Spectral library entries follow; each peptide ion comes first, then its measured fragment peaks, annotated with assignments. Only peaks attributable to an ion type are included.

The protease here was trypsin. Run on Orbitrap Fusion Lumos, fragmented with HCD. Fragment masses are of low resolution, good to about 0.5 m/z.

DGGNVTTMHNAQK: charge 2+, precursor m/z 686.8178
173.17  0.13 "b2"
230.18  0.12 "b3"
258.28  0.07 "y2-NH3"
326.21  0.09 "b4-H2O"
344.26  0.40 "b4"
346.32  0.09 "y3"
415.34  0.12 "a5 or y7++"
425.35  0.22 "b5-H2O"
426.35  0.32 "b5-NH3"
442.41  0.32 "y4-H2O"
443.36  0.80 "b5"
444.34  0.19 "b5 13C"
460.39  0.85 "y4"
461.39  0.20 "y4 13C"
466.00  0.11 "y8++"
527.34  0.09 "b6-NH3"
572.53  0.09 "y10++"
580.41  0.06 "y5-NH3"
597.47  0.30 "y5"
598.42  0.09 "y5 13C"
629.51  0.07 "y12++"
728.48  0.19 "y6"
729.43  0.07 "y6 13C"
829.52  0.36 "y7"
830.48  0.15 "y7 13C"
913.47  0.17 "b9"
930.52  1.00 "y8"
931.51  0.40 "y8 13C"
1027.42  0.06 "b10"
1029.59  0.18 "y9"
1030.58  0.09 "y9 13C"
1098.48  0.07 "b11"
Assignment confidence: 99%